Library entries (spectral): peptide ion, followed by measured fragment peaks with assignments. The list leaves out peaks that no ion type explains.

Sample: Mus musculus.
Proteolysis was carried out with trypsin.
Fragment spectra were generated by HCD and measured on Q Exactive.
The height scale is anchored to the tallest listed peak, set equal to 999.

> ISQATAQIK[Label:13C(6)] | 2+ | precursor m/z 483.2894
<pre>
84.045 / 90 "Imm-Q-NH3"
86.097 / 999 "Imm-L/I"
101.071 / 214 "Imm-Q"
153.133 / 84 "y1"
173.128 / 151 "a2"
200.103 / 58 "int. QA"
201.123 / 105 "b2"
216.098 / 99 "int. SQ"
266.216 / 56 "y2"
283.684 / 19 "y5++"
301.150 / 29 "int. QAT"
311.171 / 21 "b3-H2O"
372.188 / 23 "int. QATA"
374.226 / 156 "y7-H2O++"
377.250 / 25 "y3-NH3"
394.274 / 26 "y3"
465.311 / 71 "y4"
566.360 / 160 "y5"
637.398 / 263 "y6"
748.427 / 96 "y7-NH3"
765.451 / 89 "y7"
834.476 / 21 "y8-H2O"
852.484 / 211 "y8"
</pre>
Chance of being right: 0.99

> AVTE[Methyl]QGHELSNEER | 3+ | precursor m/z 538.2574
<pre>
143.118 / 999 "a2"
171.112 / 319 "b2"
175.118 / 169 "y1"
217.118 / 257 "int. TE[Methyl]-CO"
227.102 / 149 "int. TE[Methyl]-H2O"
245.113 / 134 "int. TE[Methyl]"
304.161 / 197 "y2"
481.241 / 280 "b9-H2O++"
507.235 / 180 "y8++"
535.745 / 110 "y9++"
547.248 / 82 "y4"
590.769 / 160 "y10-H2O++"
591.264 / 262 "y10-NH3++"
599.774 / 122 "y10++"
634.277 / 286 "y5"
662.300 / 109 "y11-H2O++"
671.297 / 95 "y11++"
712.827 / 70 "y12-H2O++"
713.316 / 103 "y12-NH3++"
721.827 / 560 "y12++"
747.360 / 237 "y6"
876.401 / 301 "y7"
1013.454 / 100 "y8"
1070.481 / 239 "y9"
1198.538 / 85 "y10"
</pre>
Chance of being right: 0.90